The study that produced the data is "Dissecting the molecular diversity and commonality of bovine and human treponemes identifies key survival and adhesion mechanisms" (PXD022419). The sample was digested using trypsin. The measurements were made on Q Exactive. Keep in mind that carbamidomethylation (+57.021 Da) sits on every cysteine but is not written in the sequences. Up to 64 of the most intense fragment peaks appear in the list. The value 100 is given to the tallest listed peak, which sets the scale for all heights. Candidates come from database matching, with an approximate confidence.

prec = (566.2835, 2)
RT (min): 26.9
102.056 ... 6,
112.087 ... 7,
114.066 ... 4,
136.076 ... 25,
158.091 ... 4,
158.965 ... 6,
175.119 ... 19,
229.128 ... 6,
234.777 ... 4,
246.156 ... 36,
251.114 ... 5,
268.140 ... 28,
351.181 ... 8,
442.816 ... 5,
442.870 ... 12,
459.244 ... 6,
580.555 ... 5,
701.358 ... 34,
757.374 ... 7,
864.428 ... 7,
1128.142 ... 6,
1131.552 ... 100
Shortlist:
  [Gln->pyro-Glu]-QRYPSAAEAR (high, 99%)
Molecular formula: C48H74N16O16 | Share of listed intensity explained: 86% | Backbone bonds with an ion: 5 of 9 | Neutral mass: 1130.552 Da | Residues whose order the peaks leave open: Q1-R2, P4-A7
Explained peaks:
102.056	E immonium
112.087	R-NH3 immonium
136.076	Y immonium
158.091	y1-NH3
175.119	y1
229.128	y2-NH3
246.156	y2
251.114	b2-NH3
268.140	b2
351.181	y7²⁺
701.358	y7
757.374	b7
864.428	y8
1131.552	precursor